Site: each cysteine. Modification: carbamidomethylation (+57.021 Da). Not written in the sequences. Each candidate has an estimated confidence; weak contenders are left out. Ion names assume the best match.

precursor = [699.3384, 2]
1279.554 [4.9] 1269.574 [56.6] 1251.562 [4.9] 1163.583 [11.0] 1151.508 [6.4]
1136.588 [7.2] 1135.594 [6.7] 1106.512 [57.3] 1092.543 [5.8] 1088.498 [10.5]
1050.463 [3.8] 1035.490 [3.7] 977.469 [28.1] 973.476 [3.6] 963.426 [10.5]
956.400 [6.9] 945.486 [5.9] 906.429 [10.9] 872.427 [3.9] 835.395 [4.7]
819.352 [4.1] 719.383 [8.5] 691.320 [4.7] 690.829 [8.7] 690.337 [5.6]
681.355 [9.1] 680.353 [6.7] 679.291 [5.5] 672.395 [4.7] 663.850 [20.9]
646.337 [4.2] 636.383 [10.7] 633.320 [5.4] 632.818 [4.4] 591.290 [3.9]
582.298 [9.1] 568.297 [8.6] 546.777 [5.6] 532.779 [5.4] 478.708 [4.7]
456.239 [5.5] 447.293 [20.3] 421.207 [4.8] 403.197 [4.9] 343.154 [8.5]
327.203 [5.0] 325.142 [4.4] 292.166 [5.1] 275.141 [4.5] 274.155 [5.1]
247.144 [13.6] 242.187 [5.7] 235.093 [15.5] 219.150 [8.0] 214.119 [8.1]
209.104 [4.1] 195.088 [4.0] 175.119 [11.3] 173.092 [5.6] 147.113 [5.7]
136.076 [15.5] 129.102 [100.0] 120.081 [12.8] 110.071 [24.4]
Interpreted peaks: 235.09 y2, 679.29 y6, 835.40 y7, 906.43 y8, 977.47 y9, 1106.51 y10, 1269.57 y11, 292.17 b2, 421.21 b3, 719.38 b6, 945.49 b8, 1092.54 b9, 546.78 b9^2, 1163.58 b10, 582.30 b10^2, 632.82 b11^2, 1088.50 y10-H2O, 1251.56 y11-H2O, 274.16 b2-H2O, 275.14 b2-NH3, 403.20 b3-H2O, 1135.59 a10, 690.34 prec-H2O^2, 690.83 prec-NH3^2, 173.09 int(AT), 120.08 imm(F), 136.08 imm(Y), 633.32 b11^2 13C, 1136.59 a10 13C
Peptide matches:
- KYEAARPEFATD, 99%
Modifications: none | Calculated monoisotopic mass: 1396.6623 Da | Bond coverage: 10 of 11 | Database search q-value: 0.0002 | Observed mass: 1396.662 Da | Cleavage: one end was not made by the enzyme

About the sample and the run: The protease used was trypsin. How were the spectra acquired? On Orbitrap Exploris 480, using HCD.